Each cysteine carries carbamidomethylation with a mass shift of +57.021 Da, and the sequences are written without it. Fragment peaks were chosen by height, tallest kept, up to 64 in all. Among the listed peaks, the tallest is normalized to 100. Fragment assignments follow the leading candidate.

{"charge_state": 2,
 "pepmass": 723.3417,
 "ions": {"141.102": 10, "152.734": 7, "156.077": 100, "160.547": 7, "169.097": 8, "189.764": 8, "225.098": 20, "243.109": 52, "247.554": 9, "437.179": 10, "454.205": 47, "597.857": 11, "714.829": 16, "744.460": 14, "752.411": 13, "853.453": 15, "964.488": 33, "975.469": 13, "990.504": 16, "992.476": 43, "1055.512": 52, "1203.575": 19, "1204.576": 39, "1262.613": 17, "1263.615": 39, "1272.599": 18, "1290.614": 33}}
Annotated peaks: y1 = 156.08, y2 = 243.11, y4 = 454.21, b9 = 992.48, b11 = 1203.58, b12 = 1290.61, y2-H2O = 225.10, y4-NH3 = 437.18, b12-H2O = 1272.60, a9 = 964.49, a12 = 1262.61, parent-NH3 2+ = 714.83, int. AP-CO = 141.10, int. AP = 169.10
Candidate peptides:
1. LDSQYRASAPNSH	0.90
Elemental formula: C60H92N20O22; Calculated monoisotopic mass: 1444.6695 Da; Mass error: -0.5 ppm; Cleavages seen: 3 of 12; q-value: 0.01; Organism: Mus musculus; Neutral mass: 1444.669 Da; Stretches of unproven order: L1-A9, P10-N11

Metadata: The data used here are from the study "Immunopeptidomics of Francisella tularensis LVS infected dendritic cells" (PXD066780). A protease was not used on the sample before the peptides were measured. Acquisition was done on Q Exactive.